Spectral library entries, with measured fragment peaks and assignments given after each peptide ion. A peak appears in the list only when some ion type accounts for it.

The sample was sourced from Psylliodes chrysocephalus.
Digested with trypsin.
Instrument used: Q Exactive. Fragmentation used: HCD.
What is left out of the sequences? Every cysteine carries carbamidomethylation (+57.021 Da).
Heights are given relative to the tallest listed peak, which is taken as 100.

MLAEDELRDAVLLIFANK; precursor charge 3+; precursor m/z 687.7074
147.113,6(y1)  199.180,3(int. LL-CO)  217.137,100(a2)  227.175,4(int. LL)  244.131,5(y2-NH3)  245.132,30(b2)  261.156,18(y2)  315.166,3(y3-NH3)  316.169,7(b3)  332.193,14(y3)
333.153,2(int. FAN)  374.241,2(int. LIF)  462.236,3(y4-NH3)  479.261,24(y4)  572.769,6(b10^2)  592.344,14(y5)  622.302,2(b11^2)  705.431,9(y6)  751.442,6(y13^2)  808.953,11(y14^2)
818.514,9(y7)  873.478,16(y15^2)  900.478,4(y16-NH3^2)  908.994,86(y16^2)  965.536,21(y17^2)  1144.534,5(b10)  1243.601,7(b11)  1356.694,3(b12)
Confidence: 99%

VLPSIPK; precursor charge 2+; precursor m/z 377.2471
70.066,26(imm P)  72.081,46(imm V)  84.081,10(imm K-NH3)  86.097,61(imm L/I)  129.102,13(y1-H2O)  130.086,5(y1-NH3)  147.113,15(y1)  157.097,4(int. PS-CO)  167.082,6(int. PS-H2O)  173.128,17(int. SI-CO)
185.092,12(int. PS)  185.165,100(a2)  201.123,5(int. SI)  213.160,28(b2)  226.155,8(y2-H2O)  244.165,59(y2)  271.171,61(y5^2)  280.164,9(int. LPS-H2O)  298.175,9(int. LPS)  357.249,5(y3)
444.281,8(y4)  541.334,36(y5)
Confidence: 98%

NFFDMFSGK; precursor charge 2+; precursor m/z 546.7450
84.081,6(imm K-NH3)  87.056,5(a1)  88.040,17(imm D)  104.053,7(imm M)  120.081,63(imm F)  129.102,10(y1-H2O)  130.087,4(y1-NH3)  147.113,8(y1)  204.134,12(y2)  217.097,20(int. FS-H2O)
234.123,100(a2)  235.106,3(int. FS)  245.091,5(b2-NH3)  247.074,2(int. DM)  262.119,16(b2)  263.102,3(int. FD)  291.166,26(y3)  394.143,7(int. FDM)  409.185,5(b3)  410.172,2(int. FFD)
438.234,16(y4)  569.275,17(y5)  666.293,2(y6-H2O)  684.301,31(y6)  813.362,2(y7-H2O)  831.371,42(y7)  978.440,3(y8)
Confidence: 99%

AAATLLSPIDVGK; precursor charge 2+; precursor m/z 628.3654
115.087,20(a2)  129.102,36(y1-H2O)  130.086,10(y1-NH3)  143.081,54(b2)  147.113,26(y1)  204.134,27(y2)  214.119,33(b3)  226.119,15(int. AAT-H2O)  244.129,8(int. AAT)  297.155,39(b4-H2O)
303.203,23(y3)  315.165,32(b4)  326.172,16(int. PID)  357.213,12(int. AATL)  410.239,34(b5-H2O)  413.202,12(int. SPID)  418.229,23(y4)  428.250,18(b5)  523.327,11(b6-H2O)  715.399,100(y7)
828.483,84(y8)  941.566,27(y9)  1042.616,14(y10)
Confidence: 99%